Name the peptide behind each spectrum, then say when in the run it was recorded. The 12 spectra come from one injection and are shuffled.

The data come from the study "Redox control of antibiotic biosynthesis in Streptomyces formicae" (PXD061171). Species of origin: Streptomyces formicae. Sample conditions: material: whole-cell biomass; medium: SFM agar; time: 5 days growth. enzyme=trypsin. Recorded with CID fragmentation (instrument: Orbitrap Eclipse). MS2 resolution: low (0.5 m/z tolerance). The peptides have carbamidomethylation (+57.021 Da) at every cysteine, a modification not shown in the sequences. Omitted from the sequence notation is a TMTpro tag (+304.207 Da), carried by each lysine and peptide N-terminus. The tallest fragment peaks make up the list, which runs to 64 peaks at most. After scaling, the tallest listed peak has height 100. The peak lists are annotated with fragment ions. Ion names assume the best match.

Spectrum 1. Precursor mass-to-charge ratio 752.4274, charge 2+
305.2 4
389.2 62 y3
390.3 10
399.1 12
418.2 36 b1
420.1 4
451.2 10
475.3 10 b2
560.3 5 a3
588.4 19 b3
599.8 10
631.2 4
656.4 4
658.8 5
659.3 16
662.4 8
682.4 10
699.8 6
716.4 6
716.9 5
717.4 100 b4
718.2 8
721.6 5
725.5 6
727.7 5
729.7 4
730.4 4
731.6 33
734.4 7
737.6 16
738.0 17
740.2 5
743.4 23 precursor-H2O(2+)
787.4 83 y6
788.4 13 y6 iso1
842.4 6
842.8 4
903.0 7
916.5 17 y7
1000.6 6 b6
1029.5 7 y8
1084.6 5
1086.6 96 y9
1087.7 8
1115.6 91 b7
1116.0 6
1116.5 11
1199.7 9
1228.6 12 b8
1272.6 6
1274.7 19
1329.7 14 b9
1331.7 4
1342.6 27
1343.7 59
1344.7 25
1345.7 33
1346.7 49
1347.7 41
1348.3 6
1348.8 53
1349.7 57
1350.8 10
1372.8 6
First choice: LGLEPWDITR 99%
Elution time: 86.3 minutes

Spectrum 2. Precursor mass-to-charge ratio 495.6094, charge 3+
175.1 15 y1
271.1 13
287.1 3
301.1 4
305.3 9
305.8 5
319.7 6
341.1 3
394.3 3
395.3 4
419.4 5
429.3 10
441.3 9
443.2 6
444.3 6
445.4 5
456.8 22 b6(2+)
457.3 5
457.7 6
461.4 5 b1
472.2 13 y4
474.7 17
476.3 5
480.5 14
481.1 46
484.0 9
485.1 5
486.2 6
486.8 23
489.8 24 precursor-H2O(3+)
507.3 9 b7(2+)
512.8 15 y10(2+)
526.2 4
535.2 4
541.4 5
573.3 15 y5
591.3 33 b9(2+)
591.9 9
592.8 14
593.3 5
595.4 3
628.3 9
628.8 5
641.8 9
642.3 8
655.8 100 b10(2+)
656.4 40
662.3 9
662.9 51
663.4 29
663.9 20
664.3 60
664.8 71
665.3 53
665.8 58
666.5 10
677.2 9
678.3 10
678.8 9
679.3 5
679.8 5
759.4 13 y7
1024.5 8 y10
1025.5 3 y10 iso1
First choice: RPPAGETPAER 99%
Elution time: 31.7 minutes

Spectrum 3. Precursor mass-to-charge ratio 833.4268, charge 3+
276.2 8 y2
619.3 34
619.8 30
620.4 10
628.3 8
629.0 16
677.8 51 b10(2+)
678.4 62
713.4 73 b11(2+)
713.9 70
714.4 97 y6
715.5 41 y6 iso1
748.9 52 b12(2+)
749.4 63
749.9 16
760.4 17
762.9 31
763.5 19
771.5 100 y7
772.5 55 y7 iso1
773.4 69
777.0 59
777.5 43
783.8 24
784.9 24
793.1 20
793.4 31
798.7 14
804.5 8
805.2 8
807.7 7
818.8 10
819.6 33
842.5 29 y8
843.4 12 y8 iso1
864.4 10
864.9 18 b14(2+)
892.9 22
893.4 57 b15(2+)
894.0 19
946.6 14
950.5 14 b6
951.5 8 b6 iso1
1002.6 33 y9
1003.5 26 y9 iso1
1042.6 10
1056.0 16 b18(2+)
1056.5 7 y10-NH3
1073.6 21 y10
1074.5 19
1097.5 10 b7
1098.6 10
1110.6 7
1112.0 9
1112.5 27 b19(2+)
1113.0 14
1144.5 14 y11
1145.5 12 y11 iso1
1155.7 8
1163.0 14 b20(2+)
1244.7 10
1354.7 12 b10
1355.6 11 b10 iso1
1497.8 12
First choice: WDTGSVFSAVAACAGPDLITR 99%
Elution time: 96.8 minutes

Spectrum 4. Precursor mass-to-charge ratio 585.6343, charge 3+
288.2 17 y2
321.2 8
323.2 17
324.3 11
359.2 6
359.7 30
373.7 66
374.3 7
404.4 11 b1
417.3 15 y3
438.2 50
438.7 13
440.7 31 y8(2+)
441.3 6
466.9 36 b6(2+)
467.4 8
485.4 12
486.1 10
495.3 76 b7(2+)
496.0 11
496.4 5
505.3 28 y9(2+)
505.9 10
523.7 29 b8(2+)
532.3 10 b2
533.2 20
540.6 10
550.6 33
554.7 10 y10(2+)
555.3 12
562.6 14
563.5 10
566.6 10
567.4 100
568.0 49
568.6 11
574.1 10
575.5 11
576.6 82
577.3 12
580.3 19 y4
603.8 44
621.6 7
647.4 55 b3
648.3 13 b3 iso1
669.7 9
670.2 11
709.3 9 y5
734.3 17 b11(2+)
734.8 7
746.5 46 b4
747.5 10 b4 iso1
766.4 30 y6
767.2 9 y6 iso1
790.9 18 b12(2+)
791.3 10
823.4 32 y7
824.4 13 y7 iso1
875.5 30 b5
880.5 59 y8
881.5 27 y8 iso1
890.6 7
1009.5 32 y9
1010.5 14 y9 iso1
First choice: VQDVEGGGEYEIR 99%
Elution time: 60.2 minutes

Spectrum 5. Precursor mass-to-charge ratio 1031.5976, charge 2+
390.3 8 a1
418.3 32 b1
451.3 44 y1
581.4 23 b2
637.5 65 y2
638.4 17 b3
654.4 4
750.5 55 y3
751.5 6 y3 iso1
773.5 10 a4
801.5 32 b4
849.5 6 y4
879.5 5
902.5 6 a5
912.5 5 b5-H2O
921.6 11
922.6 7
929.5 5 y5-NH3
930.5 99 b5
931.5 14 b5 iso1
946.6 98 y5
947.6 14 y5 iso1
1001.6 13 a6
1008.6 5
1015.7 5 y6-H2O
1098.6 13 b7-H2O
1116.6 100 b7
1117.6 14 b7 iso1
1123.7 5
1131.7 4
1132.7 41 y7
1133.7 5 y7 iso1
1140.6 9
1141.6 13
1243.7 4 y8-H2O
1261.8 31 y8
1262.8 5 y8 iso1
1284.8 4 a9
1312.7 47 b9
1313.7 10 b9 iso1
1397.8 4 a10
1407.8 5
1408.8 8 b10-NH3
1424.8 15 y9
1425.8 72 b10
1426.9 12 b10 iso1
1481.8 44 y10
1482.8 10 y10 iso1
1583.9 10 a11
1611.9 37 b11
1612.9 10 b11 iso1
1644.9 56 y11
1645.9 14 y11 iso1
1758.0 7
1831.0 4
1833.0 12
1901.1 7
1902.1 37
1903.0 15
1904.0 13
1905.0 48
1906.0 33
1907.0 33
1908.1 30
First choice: LYGYEVSPVLWK 99%
Elution time: 94.1 minutes

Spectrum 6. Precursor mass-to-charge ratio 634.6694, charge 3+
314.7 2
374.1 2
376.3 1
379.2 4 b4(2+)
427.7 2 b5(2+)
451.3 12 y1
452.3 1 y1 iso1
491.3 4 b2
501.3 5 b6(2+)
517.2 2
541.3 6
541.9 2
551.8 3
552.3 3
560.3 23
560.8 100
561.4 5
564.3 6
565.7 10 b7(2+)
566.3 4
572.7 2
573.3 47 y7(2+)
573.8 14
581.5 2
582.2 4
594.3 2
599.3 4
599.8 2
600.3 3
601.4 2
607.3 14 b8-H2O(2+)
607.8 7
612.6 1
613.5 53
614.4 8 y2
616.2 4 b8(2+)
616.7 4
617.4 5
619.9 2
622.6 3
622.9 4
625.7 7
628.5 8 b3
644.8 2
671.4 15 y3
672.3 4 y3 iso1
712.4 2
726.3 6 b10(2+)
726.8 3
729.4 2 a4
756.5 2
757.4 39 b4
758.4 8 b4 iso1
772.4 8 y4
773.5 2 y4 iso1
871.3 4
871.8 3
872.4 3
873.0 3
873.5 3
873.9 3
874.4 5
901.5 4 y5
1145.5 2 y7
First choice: SVHEPM[Oxidation]ETGYK 99%
Elution time: 45.1 minutes

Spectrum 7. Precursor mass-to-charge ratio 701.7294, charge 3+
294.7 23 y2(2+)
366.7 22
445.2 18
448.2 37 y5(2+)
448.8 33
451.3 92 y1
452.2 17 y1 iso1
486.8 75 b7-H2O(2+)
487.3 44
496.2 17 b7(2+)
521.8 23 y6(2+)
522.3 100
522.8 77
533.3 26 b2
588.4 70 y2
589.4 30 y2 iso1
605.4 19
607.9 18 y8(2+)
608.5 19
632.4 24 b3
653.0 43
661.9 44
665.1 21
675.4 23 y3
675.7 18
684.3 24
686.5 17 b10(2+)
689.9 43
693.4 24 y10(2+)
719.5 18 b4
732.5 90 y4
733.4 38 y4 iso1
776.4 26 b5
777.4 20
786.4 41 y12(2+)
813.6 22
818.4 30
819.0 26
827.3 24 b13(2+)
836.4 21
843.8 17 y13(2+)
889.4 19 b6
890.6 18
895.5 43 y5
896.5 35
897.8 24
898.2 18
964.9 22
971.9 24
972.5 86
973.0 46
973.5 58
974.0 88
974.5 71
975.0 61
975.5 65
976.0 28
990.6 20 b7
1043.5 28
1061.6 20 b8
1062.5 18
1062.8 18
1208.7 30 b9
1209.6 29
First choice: IDVSGLTAFYGSHK 99%
Elution time: 82.1 minutes

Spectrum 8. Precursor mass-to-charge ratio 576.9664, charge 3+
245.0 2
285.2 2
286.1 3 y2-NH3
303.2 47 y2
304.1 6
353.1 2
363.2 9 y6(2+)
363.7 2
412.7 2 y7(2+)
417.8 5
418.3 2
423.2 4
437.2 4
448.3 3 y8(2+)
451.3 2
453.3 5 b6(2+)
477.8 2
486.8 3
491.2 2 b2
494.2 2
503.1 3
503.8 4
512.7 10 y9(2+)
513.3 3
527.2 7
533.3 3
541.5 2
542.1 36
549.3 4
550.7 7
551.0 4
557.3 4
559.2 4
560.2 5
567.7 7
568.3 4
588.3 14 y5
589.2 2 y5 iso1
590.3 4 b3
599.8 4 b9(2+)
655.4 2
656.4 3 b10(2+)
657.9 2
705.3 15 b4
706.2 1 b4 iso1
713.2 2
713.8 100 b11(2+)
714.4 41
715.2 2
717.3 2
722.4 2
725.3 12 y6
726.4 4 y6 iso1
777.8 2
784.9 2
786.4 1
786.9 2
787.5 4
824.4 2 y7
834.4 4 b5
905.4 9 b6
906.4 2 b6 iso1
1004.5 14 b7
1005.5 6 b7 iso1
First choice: DAVDEAVHGLDQR 99%
Elution time: 57.8 minutes

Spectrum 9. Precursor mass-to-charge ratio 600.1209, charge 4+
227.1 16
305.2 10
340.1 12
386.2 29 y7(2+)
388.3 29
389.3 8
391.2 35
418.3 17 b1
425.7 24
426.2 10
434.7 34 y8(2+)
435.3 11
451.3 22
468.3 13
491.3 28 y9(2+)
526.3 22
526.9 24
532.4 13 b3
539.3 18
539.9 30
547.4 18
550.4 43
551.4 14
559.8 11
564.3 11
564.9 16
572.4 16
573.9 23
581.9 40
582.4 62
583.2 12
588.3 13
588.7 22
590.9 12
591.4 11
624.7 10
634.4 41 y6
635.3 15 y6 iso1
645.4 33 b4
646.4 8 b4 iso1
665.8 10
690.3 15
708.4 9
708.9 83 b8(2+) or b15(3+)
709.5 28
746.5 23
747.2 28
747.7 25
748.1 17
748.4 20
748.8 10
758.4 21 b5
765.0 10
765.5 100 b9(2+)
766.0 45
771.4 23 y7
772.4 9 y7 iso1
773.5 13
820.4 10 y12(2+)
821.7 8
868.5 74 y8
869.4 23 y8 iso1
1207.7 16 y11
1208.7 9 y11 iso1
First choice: IGGLLKPELPHGFVGVR 99%
Elution time: 85.7 minutes

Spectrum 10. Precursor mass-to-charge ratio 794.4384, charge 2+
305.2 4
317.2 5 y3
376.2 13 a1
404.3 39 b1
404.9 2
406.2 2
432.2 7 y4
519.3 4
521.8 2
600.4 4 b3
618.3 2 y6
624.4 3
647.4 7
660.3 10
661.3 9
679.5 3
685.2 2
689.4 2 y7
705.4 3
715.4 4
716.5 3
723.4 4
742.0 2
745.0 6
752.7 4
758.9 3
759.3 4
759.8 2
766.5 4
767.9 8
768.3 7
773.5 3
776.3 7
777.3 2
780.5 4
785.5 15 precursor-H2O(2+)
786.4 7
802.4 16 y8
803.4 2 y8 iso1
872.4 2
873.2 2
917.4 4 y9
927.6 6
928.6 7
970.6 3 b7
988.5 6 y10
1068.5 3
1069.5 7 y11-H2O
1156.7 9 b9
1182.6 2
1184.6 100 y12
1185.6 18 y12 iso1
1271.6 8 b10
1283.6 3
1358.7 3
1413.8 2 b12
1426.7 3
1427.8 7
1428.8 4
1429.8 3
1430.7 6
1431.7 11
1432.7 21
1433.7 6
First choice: VPVADLAADDAAR 99%
Elution time: 67.1 minutes

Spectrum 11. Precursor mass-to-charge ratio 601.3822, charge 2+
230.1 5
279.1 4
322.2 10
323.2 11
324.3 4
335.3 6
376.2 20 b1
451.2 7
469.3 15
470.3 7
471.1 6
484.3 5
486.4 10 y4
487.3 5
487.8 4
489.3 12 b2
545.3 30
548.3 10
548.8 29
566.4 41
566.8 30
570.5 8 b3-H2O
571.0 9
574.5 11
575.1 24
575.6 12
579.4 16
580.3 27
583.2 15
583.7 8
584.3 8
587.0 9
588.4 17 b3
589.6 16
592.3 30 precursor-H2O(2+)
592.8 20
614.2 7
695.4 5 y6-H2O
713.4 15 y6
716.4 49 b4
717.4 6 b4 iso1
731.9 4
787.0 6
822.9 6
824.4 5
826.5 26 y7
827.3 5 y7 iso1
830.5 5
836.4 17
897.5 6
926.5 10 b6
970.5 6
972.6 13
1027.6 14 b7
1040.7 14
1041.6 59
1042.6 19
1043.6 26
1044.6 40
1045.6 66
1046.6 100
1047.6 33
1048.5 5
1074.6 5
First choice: ALVQPLTR 99%
Elution time: 62.9 minutes

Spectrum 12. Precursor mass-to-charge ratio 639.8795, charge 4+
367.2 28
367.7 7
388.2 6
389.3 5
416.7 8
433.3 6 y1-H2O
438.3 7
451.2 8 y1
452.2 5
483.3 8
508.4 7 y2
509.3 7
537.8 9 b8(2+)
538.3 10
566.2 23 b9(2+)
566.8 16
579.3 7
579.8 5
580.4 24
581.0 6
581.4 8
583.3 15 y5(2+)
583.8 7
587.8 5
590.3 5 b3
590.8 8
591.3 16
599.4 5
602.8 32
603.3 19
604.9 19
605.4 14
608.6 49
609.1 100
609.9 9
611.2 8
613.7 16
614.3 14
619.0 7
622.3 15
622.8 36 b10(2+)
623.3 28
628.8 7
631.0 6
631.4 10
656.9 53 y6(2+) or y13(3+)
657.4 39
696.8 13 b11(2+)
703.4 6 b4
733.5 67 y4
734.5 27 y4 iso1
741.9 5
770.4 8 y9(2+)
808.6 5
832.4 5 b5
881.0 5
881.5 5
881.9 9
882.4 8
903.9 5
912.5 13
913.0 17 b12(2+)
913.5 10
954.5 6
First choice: GDLLEANGGIFKPQGK 99%
Elution time: 76.7 minutes